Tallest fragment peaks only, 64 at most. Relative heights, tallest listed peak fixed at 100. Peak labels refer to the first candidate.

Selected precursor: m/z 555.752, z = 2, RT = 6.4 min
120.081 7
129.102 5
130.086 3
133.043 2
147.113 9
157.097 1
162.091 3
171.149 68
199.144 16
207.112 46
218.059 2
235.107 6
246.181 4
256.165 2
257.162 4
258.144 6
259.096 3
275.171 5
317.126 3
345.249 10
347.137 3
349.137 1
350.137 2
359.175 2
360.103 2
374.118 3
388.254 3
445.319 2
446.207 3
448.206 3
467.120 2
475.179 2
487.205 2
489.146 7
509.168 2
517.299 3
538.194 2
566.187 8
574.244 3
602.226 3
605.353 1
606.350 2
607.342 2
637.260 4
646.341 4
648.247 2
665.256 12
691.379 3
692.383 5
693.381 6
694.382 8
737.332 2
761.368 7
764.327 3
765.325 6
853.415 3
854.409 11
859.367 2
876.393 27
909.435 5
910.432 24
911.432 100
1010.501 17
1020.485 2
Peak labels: y1 +K at 147.113, y2 +Q at 275.171, y3 +I at 388.254, y4 +E at 517.299, y5 +E at 646.341, y6 +D at 761.368, y7 +D at 876.393, b2 +SF at 235.107, b3 +D at 350.137, y1-H2O at 129.102, y1-NH3 at 130.086, y2-H2O at 257.162, y2-NH3 at 258.144, y7-NH3 at 859.367, a2 at 207.112, internal DDE at 360.103, internal DEE at 374.118, internal DEEI at 487.205, internal DDEE at 489.146, immonium F at 120.081
Interpretation: SFDDEEIQK (confidence 0.99)
Mods: none
Theoretical neutral mass: 1109.4877 Da
Matched intensity: 29%
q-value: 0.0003

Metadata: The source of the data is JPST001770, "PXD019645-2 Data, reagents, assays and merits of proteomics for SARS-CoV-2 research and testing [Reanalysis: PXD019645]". The sample was digested using trypsin. Note that the instrument was Orbitrap Fusion Lumos.